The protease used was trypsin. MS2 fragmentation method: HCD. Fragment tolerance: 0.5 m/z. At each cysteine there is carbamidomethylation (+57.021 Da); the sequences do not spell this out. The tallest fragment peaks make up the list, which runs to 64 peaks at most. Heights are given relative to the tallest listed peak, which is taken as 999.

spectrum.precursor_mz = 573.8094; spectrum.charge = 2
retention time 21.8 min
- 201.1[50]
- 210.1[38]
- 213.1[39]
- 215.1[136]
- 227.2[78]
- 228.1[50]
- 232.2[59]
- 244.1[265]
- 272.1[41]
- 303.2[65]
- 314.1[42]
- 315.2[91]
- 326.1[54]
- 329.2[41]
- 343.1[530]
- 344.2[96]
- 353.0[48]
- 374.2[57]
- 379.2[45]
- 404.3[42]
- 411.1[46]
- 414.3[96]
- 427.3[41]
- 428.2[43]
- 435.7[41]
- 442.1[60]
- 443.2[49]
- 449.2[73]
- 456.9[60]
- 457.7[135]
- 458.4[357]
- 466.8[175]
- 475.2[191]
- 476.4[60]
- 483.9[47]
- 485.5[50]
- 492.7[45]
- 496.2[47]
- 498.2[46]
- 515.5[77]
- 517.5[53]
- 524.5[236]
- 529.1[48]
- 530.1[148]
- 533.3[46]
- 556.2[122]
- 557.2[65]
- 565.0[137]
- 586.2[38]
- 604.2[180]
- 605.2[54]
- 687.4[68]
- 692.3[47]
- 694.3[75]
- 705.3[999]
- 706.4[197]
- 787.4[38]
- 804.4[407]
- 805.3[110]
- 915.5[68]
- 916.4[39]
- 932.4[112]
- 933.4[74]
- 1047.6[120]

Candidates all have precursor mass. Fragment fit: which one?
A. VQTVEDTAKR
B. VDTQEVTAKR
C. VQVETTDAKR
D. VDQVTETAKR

D, which is VDQVTETAKR.

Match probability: 0.99
Fragment annotation: 215.1 b2 | 303.2 y2 | 315.2 a3 | 326.1 b3-NH3 | 343.1 b3 | 374.2 y3 | 414.3 a4 | 442.1 b4 | 457.7 y8-H2O²⁺ | 466.8 y8²⁺ | 475.2 y4 | 476.4 y4 isotope | 524.5 y9²⁺ | 565.0 prec-H2O²⁺ | 586.2 y5-H2O | 604.2 y5 | 605.2 y5 isotope | 687.4 y6-H2O | 705.3 y6 | 706.4 y6 isotope | 787.4 y7-NH3 | 804.4 y7 | 805.3 y7 isotope | 915.5 y8-NH3 | 916.4 y8-NH3 isotope | 932.4 y8 | 933.4 y8 isotope | 1047.6 y9